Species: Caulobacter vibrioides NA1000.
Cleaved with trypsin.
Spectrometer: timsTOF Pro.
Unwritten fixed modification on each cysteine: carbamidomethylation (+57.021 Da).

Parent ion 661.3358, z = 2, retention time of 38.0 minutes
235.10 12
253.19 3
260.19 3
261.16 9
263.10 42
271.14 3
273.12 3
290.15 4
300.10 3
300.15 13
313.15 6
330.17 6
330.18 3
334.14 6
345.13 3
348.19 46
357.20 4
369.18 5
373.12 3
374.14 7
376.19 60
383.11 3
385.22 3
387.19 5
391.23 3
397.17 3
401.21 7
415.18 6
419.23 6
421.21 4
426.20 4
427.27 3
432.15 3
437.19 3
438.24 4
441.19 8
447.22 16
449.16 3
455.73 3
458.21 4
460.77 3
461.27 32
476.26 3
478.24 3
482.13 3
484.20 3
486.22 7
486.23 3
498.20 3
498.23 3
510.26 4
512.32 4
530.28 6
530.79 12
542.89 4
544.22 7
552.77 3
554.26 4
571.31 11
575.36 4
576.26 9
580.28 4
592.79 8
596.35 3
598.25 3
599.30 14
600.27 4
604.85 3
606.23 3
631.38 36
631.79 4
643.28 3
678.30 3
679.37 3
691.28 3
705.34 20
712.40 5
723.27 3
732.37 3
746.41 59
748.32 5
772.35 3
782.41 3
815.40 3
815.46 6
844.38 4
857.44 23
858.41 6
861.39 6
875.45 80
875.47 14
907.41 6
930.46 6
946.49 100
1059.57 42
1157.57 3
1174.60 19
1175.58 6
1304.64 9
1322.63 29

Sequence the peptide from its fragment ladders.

The precursor sits at m/z 661.3358 with charge 2+, so the neutral mass is 1320.657 Da.

In the y series, reading runs from the C-terminus and begins at water plus a proton (19.018):
y2 261.16: +242.14 = perhaps E + L/I, or K + N (order unknown)
y3 348.19: +87.03 = S
y4 461.27: +113.08 = L/I
y6 631.38: +170.11 = perhaps A + V, or G + L/I (order unknown)
y7 746.41: +115.03 = D
y8 875.45: +129.04 = E
y9 946.49: +71.04 = A
y10 1059.57: +113.08 = L/I
y11 1174.60: +115.03 = D
Remainder from the last y ion to MH+: 147.06 = F

b series, N-terminal residue first, counted from a proton (1.007):
b2 263.10: +262.09 = perhaps D + F, or M + M (order unknown)
b3 376.19: +113.09 = L/I
b4 447.22: +71.03 = A
b5 576.26: +129.04 = E
b6 691.28: +115.02 = D
b7 748.32: +57.04 = G
b8 861.39: +113.07 = L/I

These singly charged ions give only part of the sequence: FDLAEDGLLS[242.14]. L stands for leucine or isoleucine, which have the same mass.

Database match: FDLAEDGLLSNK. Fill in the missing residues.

242.14: NK, 242.138 by calculation
Its calculated mass is 1320.656 Da, and the precursor gives 1320.657.

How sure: 99%
Interpreted peaks: y2 = 261.16 | y3 = 348.19 | y4 = 461.27 | y6 = 631.38 | y7 = 746.41 | y8 = 875.45 | y9 = 946.49 | y10 = 1059.57 | y10(2+) = 530.28 | y11 = 1174.60 | b2 = 263.10 | b3 = 376.19 | b4 = 447.22 | b5 = 576.26 | b6 = 691.28 | b7 = 748.32 | b8 = 861.39 | b11 = 1175.58 | y3-H2O = 330.18 | y8-H2O = 857.44 | y8-NH3 = 858.41 | a2 = 235.10 | a4 = 419.23 | int DLA = 300.15